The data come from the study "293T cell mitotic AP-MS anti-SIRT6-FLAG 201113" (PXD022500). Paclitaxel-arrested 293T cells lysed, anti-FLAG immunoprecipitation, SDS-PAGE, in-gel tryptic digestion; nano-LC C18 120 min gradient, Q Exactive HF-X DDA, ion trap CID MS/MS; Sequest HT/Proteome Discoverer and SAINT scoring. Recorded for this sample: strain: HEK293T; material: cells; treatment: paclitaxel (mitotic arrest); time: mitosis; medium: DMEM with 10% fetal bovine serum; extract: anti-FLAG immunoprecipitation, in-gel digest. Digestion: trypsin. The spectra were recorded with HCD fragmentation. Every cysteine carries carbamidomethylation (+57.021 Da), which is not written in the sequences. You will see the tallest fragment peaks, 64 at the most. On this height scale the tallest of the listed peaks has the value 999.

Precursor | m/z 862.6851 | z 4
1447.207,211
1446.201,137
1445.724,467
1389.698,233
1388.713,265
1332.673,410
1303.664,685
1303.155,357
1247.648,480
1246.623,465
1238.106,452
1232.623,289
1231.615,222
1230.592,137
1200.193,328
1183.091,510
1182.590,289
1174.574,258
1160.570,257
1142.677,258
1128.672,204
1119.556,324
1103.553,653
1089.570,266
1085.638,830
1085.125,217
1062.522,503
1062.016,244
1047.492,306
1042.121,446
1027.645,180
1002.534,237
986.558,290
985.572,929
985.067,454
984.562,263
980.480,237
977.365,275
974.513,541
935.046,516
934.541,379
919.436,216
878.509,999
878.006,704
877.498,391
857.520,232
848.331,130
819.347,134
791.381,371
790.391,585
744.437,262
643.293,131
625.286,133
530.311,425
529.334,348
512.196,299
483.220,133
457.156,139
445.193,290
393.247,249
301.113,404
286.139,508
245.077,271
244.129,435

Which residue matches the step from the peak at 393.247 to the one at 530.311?
The residue matching the gap of 137.064 is histidine (H), residue mass 137.059.

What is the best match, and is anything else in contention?
TVEDLDGLIQQIYRDQDLTQEIAMEHFVK [99%]

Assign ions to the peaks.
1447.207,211 [unassigned]
1446.201,137 [unassigned]
1445.724,467 [y12+]
1389.698,233 [unassigned]
1388.713,265 [unassigned]
1332.673,410 [y11+]
1303.664,685 [y21++ isotope]
1303.155,357 [y21++]
1247.648,480 [unassigned]
1246.623,465 [y20++]
1238.106,452 [y20-NH3++]
1232.623,289 [y10+ isotope]
1231.615,222 [y10+]
1230.592,137 [unassigned]
1200.193,328 [unassigned]
1183.091,510 [y19++ isotope]
1182.590,289 [y19++]
1174.574,258 [unassigned]
1160.570,257 [unassigned]
1142.677,258 [unassigned]
1128.672,204 [unassigned]
1119.556,324 [unassigned]
1103.553,653 [y9+]
1089.570,266 [unassigned]
1085.638,830 [unassigned]
1085.125,217 [unassigned]
1062.522,503 [y17++ isotope]
1062.016,244 [y17++]
1047.492,306 [unassigned]
1042.121,446 [unassigned]
1027.645,180 [unassigned]
1002.534,237 [unassigned]
986.558,290 [unassigned]
985.572,929 [unassigned]
985.067,454 [unassigned]
984.562,263 [unassigned]
980.480,237 [y16++]
977.365,275 [unassigned]
974.513,541 [y8+]
935.046,516 [unassigned]
934.541,379 [unassigned]
919.436,216 [unassigned]
878.509,999 [unassigned]
878.006,704 [unassigned]
877.498,391 [unassigned]
857.520,232 [unassigned]
848.331,130 [unassigned]
819.347,134 [unassigned]
791.381,371 [unassigned]
790.391,585 [y6+]
744.437,262 [unassigned]
643.293,131 [unassigned]
625.286,133 [unassigned]
530.311,425 [y4+]
529.334,348 [unassigned]
512.196,299 [unassigned]
483.220,133 [unassigned]
457.156,139 [unassigned]
445.193,290 [b4+]
393.247,249 [y3+]
301.113,404 [unassigned]
286.139,508 [internal-LDG]
245.077,271 [unassigned]
244.129,435 [unassigned]

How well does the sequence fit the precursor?
Calculated m/z: 862.6830; error: +2.5 ppm.

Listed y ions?
y3, y4, y6, y8, y9, y10, y11, y12, y16, y17, y19, y20 and y21.

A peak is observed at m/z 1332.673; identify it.
The ion y11+ accounts for m/z 1332.673: the last 11 residues (TQEIAMEHFVK), charge 1+.

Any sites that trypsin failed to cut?
The count is 1, after R14.